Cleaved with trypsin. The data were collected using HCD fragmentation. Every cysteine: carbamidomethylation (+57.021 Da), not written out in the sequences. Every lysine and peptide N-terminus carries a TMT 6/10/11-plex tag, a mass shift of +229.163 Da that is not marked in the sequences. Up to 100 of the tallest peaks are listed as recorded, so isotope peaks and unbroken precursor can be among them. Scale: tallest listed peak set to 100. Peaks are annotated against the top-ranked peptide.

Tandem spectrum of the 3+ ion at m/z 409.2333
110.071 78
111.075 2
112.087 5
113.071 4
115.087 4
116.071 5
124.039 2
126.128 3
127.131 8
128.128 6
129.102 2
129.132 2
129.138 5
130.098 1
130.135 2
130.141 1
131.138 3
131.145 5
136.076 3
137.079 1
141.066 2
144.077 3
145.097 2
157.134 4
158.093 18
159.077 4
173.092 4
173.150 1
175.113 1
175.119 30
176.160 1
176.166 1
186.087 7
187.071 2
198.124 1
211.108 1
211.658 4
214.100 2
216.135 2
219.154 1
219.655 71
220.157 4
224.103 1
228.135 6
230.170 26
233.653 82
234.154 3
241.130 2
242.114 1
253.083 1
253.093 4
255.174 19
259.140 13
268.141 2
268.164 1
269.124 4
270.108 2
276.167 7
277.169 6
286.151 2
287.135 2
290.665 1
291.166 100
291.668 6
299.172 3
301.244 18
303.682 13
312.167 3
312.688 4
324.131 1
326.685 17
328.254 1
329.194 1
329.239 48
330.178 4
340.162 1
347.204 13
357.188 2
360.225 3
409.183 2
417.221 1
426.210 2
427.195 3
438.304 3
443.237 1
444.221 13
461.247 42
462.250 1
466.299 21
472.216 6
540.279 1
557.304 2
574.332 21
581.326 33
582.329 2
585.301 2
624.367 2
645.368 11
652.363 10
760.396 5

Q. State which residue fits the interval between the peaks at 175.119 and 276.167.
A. The residue mass of threonine (T) is 101.048, which matches the gap of 101.048.

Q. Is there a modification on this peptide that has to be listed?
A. None to report.

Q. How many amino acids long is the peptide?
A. 9 residues.

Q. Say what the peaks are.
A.
- 175.12: y1
- 276.17: y2
- 347.20: y3
- 461.25: y4
- 574.33: y5
- 645.37: y6
- 760.40: y7
- 329.24: b1
- 466.30: b2
- 233.65: b2^2
- 581.33: b3
- 291.17: b3^2
- 652.36: b4
- 326.69: b4^2
- 158.09: y1-17
- 259.14: y2-17
- 329.19: y3-18
- 330.18: y3-17
- 443.24: y4-18
- 444.22: y4-17
- 557.30: y5-17
- 301.24: a1
- 438.30: a2
- 624.37: a4
- 145.10: internal-AT-28
- 159.08: internal-DA-28
- 173.09: internal-AT
- 186.09: internal-NA
- 187.07: internal-DA
- 228.14: internal-LN
- 253.09: internal-HD
- 269.12: internal-NAT-18
- 287.14: internal-NAT
- 299.17: internal-ALN
- 324.13: internal-HDA
- 110.07: imm H
- 112.09: imm R-17
- 230.17: cleaved tag
- 126.13: reporter ion
- 127.13: reporter ion
- 128.13: reporter ion
- 129.13: reporter ion
- 129.14: reporter ion
- 130.14: reporter ion
- 130.14: reporter ion
- 131.14: reporter ion
- 131.15: reporter ion
- 111.08: imm H 13C
- 234.15: b2^2 13C
- 291.67: b3^2 13C
- 462.25: y4 13C
- 582.33: b3 13C

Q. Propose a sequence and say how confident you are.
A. {"VHDALNATR": 0.99}

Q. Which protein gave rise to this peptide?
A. Heat shock protein 60A (Hsp60A, O02649), residues 417 to 425.